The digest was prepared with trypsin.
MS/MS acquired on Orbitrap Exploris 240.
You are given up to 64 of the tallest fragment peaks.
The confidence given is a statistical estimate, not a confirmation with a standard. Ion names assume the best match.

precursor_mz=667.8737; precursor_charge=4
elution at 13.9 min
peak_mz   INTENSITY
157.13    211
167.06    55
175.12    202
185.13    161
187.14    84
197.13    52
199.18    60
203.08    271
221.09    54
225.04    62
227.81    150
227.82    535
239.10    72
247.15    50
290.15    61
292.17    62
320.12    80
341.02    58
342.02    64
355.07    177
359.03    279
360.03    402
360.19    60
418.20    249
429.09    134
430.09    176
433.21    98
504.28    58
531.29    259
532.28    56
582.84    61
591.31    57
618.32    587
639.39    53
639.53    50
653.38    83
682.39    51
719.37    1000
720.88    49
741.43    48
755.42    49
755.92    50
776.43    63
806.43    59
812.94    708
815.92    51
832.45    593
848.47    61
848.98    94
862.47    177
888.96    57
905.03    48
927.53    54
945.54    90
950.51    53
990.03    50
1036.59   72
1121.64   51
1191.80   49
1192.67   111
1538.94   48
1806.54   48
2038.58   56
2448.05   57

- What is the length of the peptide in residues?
  Peptide length = 24 residues.

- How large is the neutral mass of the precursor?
  2667.466 Da [(m/z − 1.00728) × 4].

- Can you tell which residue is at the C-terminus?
  Arginine (R)

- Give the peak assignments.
  175.12 y1, 290.15 y2, 418.20 y3, 531.29 y4, 618.32 y5, 719.37 y6, 360.19 y6^2+, 832.45 y7, 945.54 y8, 185.13 b2, 591.31 b5, 776.43 b7, 1036.59 b9, 1192.67 b11, 653.38 b12^2+, 755.42 b14^2+, 812.94 b15^2+, 862.47 b16^2+, 927.53 y8-18, 157.13 a2, 292.17 internal YK, 320.12 internal GFD, 433.21 internal LGFD, 755.92 b14^2+ M+1

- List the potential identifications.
  ALYKDGKFIGVLGFDVLLTSLQDR (99%)

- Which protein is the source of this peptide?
  Methyl-accepting chemotaxis protein (DY910_08905, A0A5T1YZN8), residues 176 to 199; the same sequence is also encoded elsewhere (other genes: 8).

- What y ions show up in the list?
  y1, y2, y3, y4, y5, y6, y7 and y8.